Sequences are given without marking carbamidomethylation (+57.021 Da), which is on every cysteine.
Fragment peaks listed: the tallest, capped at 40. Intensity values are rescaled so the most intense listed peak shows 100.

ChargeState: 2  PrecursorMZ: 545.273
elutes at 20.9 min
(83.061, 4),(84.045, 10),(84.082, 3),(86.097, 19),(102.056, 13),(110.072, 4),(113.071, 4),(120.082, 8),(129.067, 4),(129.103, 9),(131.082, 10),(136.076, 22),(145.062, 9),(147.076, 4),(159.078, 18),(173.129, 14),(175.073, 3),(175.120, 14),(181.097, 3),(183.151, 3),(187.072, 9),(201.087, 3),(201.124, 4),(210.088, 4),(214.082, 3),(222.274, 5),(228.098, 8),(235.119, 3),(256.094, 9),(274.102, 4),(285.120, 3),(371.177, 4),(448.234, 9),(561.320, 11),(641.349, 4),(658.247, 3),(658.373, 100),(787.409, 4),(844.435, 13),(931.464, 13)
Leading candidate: ASSGEPLCIR - 0.99
Chemical formula: C44H76N14O16S
Monoisotopic mass: 1088.5284 Da
From protein: Histone-binding protein RBBP4-like N-terminal domain-containing protein (SMACR_06531, A0A8S8ZW92)
Position in protein: 121-130
Taxon: Sordaria macrospora
Precursor neutral mass: 1088.531 Da
Stretches of unproven order: A1-S2, C8-I9
Labelled peaks:
658.373 y5
86.097 immonium L/I
159.078 b2
175.120 y1
102.056 immonium E
844.435 y7
931.464 y8
561.320 y4
131.082 a2
84.045 immonium E-H2O
187.072 internal-GE
448.234 y3
256.094 internal-SGE-H2O
145.062 internal-SG
228.098 b3-H2O
274.102 internal-SGE
147.076 internal-SS-CO
787.409 y6
371.177 internal-PLC
641.349 y5-NH3
285.120 b4-H2O
175.073 internal-SS

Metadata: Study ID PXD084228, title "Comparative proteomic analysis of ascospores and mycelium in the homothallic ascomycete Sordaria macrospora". Sample origin: Sordaria macrospora. For digestion, trypsin was used. The fragmentation method was HCD, and the measurements were made on Q Exactive HF.